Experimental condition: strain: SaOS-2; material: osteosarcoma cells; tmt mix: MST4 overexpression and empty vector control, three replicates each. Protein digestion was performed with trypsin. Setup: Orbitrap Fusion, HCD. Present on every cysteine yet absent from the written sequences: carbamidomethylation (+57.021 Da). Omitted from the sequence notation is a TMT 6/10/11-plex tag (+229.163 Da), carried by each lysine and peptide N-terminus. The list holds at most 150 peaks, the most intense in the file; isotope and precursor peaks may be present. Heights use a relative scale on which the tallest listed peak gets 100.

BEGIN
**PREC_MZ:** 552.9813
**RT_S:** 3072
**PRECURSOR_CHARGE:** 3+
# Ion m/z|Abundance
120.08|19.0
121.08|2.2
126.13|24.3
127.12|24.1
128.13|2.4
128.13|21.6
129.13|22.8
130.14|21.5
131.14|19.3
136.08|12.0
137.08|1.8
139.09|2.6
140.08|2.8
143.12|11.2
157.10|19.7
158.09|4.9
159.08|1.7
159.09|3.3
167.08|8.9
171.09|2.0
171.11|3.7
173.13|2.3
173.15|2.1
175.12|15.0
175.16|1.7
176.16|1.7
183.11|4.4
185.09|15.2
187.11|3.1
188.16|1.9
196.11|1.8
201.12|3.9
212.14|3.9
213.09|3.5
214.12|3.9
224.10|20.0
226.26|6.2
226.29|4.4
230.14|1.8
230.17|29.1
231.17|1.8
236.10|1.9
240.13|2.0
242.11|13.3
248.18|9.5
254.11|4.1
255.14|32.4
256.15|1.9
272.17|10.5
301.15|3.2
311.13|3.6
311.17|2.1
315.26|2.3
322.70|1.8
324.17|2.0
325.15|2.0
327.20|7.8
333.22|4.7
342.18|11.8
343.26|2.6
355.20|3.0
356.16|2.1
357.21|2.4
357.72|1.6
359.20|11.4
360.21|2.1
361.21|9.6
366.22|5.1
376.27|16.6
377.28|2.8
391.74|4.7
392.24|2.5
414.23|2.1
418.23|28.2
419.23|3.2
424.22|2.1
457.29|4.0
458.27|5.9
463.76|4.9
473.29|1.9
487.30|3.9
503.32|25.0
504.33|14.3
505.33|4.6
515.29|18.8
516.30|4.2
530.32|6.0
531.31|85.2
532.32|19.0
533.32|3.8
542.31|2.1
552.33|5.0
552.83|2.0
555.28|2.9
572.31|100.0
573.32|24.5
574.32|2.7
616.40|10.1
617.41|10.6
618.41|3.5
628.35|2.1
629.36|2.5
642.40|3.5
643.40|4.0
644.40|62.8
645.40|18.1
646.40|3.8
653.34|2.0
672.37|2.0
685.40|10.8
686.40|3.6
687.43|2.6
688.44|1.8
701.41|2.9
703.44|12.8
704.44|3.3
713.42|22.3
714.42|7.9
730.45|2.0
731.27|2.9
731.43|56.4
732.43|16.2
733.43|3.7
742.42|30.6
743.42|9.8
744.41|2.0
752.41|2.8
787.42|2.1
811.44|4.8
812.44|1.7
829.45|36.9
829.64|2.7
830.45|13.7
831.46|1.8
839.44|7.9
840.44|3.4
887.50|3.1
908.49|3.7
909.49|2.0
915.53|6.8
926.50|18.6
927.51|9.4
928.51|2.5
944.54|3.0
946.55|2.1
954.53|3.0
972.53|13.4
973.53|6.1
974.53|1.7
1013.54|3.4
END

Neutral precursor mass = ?
The calculation (m/z − 1.00728) × 3 returns 1655.922 Da.

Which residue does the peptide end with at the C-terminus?
R = arginine.

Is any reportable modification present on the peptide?
No, there is none to report.

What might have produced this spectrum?
MGLLSPSGIGGVSPR - 0.99

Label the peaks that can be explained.
126.13 (reporter ion), 127.12 (reporter ion), 128.13 (reporter ion), 128.13 (reporter ion), 129.13 (reporter ion), 130.14 (reporter ion), 131.14 (reporter ion), 143.12 (int(GL-CO)), 157.10 (int(GV)), 158.09 (y1-NH3), 167.08 (int(SP-H2O)), 171.11 (int(GL)), 173.13 (int(LS-CO)), 175.12 (y1), 183.11 (int(LS-H2O)), 185.09 (int(SP)), 187.11 (int(VS)), 201.12 (int(LS)), 214.12 (int(GGV)), 224.10 (int(PSG-H2O)), 230.17 (intact tag), 231.17 (intact tag isotope), 242.11 (int(PSG)), 255.14 (y2-NH3), 256.15 (y2-NH3 isotope), 272.17 (y2), 301.15 (int(GGVS)), 327.20 (int(IGGV)), 333.22 (a1), 342.18 (y3-NH3), 355.20 (int(PSGI)), 359.20 (y3), 360.21 (y3 isotope), 361.21 (b1), 418.23 (b2), 419.23 (b2 isotope), 458.27 (y4), 463.76 (y10++), 503.32 (a3), 515.29 (y5), 531.31 (b3), 532.32 (b3 isotope), 555.28 (y6-NH3), 572.31 (y6), 573.32 (y6 isotope), 574.32 (y6 2nd isotope), 616.40 (a4), 644.40 (b4), 645.40 (b4 isotope), 646.40 (b4 2nd isotope), 685.40 (y7), 686.40 (y7 isotope), 703.44 (a5), 704.44 (a5 isotope), 713.42 (b5-H2O), 714.42 (b5-H2O isotope), 731.43 (b5), 732.43 (b5 isotope), 733.43 (b5 2nd isotope), 742.42 (y8), 743.42 (y8 isotope), 811.44 (y9-H2O), 812.44 (y9-H2O isotope), 829.45 (y9), 830.45 (y9 isotope), 831.46 (y9 2nd isotope), 908.49 (y10-H2O), 909.49 (y10-H2O isotope), 926.50 (y10), 927.51 (y10 isotope), 928.51 (y10 2nd isotope), 944.54 (a8), 954.53 (b8-H2O), 972.53 (b8), 973.53 (b8 isotope), 974.53 (b8 2nd isotope), 1013.54 (y11)

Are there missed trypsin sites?
Zero missed sites.

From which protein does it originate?
Protein Smaug homolog 2 (SAMD4B, Q5PRF9), residues 588 to 602.

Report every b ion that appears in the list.
b1, b2, b3, b4, b5 and b8.